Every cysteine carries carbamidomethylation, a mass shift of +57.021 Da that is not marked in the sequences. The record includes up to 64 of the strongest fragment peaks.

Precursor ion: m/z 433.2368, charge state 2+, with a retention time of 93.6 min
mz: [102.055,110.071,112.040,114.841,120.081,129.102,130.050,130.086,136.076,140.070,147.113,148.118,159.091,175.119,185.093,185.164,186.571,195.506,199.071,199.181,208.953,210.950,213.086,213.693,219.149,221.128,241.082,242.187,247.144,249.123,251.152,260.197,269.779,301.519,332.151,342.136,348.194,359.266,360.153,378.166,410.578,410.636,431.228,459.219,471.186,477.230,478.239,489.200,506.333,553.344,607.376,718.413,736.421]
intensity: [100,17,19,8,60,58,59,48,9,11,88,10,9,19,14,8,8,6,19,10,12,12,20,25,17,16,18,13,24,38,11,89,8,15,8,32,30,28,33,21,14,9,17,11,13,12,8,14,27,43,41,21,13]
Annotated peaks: 147.113 is y1 +K | 260.197 is y2 +I | 359.266 is y3 +V | 506.333 is y4 +F | 607.376 is y5 +T | 736.421 is y6 +E | 130.050 is b1 +(+42.01)-S | 129.102 is y1-H2O | 130.086 is y1-NH3 | 242.187 is y2-H2O | 718.413 is y6-H2O | 241.082 is b2-H2O | 489.200 is b4-H2O | 102.055 is a1 | 219.149 is internal-FV-CO | 221.128 is internal-TF-CO | 247.144 is internal-FV | 249.123 is internal-TF | 348.194 is internal-TFV | 360.153 is internal-ETF-H2O | 378.166 is internal-ETF | 120.081 is Imm-F | 148.118 is y1 13C
Shortlist:
1. (+42.01)-SETFVIK (50%)
2. (+42.01)-SETFVLK (50%)
Leucine and isoleucine cannot be told apart here.

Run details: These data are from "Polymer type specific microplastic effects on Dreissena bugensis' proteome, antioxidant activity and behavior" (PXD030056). The sample was obtained from Dreissena rostriformis bugensis. Sample details: material: digestive gland. The protease here was trypsin. MS/MS acquired on Q Exactive HF-X.